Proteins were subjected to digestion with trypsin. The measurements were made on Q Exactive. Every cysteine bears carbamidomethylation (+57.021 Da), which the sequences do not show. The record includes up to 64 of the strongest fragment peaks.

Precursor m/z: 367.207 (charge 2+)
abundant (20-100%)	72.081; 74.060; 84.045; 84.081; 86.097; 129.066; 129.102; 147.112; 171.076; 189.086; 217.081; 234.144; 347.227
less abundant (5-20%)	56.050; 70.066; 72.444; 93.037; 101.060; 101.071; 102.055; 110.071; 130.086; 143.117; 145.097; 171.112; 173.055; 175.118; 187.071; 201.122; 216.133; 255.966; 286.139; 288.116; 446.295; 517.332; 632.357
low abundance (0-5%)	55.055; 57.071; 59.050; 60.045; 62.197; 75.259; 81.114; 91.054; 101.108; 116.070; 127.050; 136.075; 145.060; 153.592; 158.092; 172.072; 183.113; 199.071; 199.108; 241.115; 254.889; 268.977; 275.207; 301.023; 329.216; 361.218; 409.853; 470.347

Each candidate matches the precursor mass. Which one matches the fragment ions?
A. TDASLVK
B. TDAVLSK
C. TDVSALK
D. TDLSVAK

Candidate B.

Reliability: high, 99%
Annotated peaks: 60.045: immonium S; 72.081: immonium V; 74.060: a1; 84.081: immonium K-17; 86.097: immonium L/I; 101.108: immonium K; 129.102: y1-18; 130.086: y1-17; 143.117: internal-AV-28; 147.112: y1; 171.112: internal-AV; 183.113: internal-LS-18; 187.071: internal-DA; 189.086: a2; 199.071: b2-18; 201.122: internal-LS; 216.133: y2-18; 217.081: b2; 234.144: y2; 286.139: internal-DAV; 288.116: b3; 329.216: y3-18; 347.227: y3; 446.295: y4; 517.332: y5; 632.357: y6